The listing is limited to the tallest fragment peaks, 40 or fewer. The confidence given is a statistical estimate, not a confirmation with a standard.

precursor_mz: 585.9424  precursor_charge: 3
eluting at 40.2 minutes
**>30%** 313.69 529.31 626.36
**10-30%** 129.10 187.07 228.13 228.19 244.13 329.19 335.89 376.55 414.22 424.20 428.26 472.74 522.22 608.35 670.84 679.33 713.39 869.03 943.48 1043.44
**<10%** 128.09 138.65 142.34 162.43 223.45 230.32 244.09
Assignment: [Gln->pyro-Glu]-QTGEGTDKNESPTVGPR - 0.90
Calculated monoisotopic mass: 1754.8071 Da
Precursor error: -1.0 ppm
Explained intensity: 66%
Source protein: WD-40 repeat-containing protein MSI4 (MSI4, O22607)
Location: 269-285
Species: Arabidopsis thaliana
Neutral mass: 1754.805 Da
Order not fixed by the main ion series: Q1-E4, G5-E10, G15-R17
Fragment assignments:
int. GE	187.07
int. NE	244.09
y6^2+	313.69
y3	329.19
y4	428.26
b10^2+	522.22
y5	529.31
y6-H2O	608.35
y6	626.36
y13-NH3^2+	670.84
y13^2+	679.33
y7	713.39
b10	1043.44

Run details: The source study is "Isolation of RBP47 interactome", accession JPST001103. Biological source: Arabidopsis thaliana. Sample details: material: leaf; extract: anti-GFP immunoprecipitate, on-bead tryptic digest. Protease: trypsin. MS/MS acquired on LTQ Orbitrap.